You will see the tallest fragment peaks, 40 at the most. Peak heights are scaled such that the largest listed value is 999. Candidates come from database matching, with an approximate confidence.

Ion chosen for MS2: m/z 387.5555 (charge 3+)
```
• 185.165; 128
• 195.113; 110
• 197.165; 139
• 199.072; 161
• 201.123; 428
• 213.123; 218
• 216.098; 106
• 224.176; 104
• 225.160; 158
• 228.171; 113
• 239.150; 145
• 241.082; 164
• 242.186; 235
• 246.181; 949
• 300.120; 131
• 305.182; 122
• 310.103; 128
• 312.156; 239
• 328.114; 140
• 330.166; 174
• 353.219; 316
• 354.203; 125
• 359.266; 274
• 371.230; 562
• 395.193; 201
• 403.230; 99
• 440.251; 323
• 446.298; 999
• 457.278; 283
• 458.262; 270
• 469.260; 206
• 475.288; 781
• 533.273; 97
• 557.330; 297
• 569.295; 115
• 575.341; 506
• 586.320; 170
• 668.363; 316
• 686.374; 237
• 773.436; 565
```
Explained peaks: internal-SL (201.123); internal-SQ (216.098); b2-H2O+ (224.176); b2-NH3+ (225.160); y2-H2O+ (228.171); b2+ (242.186); y2+ (246.181); internal-LES-H2O (312.156); internal-LES (330.166); b3-H2O+ (353.219); b3-NH3+ (354.203); y3+ (359.266); b3+ (371.230); b4-H2O+ (440.251); y4+ (446.298); b4+ (458.262); y5-H2O+ (557.330); b5-NH3+ (569.295); y5+ (575.341); b5+ (586.320); y6-NH3+ (686.374)
ID: KLESQESLVK, probability 0.99
Modified residues: none
Precursor mass error: -0.2 ppm
Matched intensity: 62%
Bond coverage: 7 of 9
Protein match: 26S proteasome regulatory subunit RPN5 (RPN5, Q12250)
Location: 292-301
Measured neutral mass: 1159.645 Da

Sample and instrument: organism=Saccharomyces cerevisiae. The sample: material: affinity pull-down eluate. The proteins were cleaved with trypsin. Instrument used: Orbitrap Fusion Lumos. Fragments with a clear isotope pattern were recalculated as singly charged ions.